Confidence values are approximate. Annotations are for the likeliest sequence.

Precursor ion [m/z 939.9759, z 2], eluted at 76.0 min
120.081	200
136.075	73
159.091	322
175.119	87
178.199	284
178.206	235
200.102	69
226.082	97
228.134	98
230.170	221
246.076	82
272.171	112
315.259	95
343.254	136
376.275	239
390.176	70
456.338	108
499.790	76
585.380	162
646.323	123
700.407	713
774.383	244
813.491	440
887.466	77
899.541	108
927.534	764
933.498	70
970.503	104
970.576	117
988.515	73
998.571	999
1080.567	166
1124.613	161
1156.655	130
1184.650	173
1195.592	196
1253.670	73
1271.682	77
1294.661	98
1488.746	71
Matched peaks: 343.25 [b1] | 456.34 [b2] | 585.38 [b3] | 700.41 [b4] | 813.49 [b5] | 927.53 [b6] | 998.57 [b7] | 1184.65 [b8] | 1271.68 [b9] | 390.18 [y3-H2O] | 1253.67 [b9-H2O] | 315.26 [a1] | 899.54 [a6] | 970.58 [a7] | 1156.66 [a8] | 200.10 [internal-AQ] | 228.13 [internal-LN] | 120.08 [immonium F] | 159.09 [immonium W] | 230.17 [intact tag]
Proposed sequence: [TMT6plex]-ILEDLNAWSEAQNF
Conf.: 99%
Alternative assignments: n/a
Molecular formula: C82[13C]4H128N19[15N]O27
Share of listed intensity explained: 66%
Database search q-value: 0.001
Taxon: Mus musculus
Observed mass: 1877.937 Da
Order taken from the database: E10-F14

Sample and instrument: Source species: Mus musculus. The sample: run type: fraction series; material: liver; genotype: Hlcs floxed; time: 24 h fasted; tmt mix: eGFP-injected control and iCre-injected Hlcs liver knockout; fraction: 2. Proteolytic enzyme: trypsin. Acquisition: HCD on Orbitrap Fusion Lumos.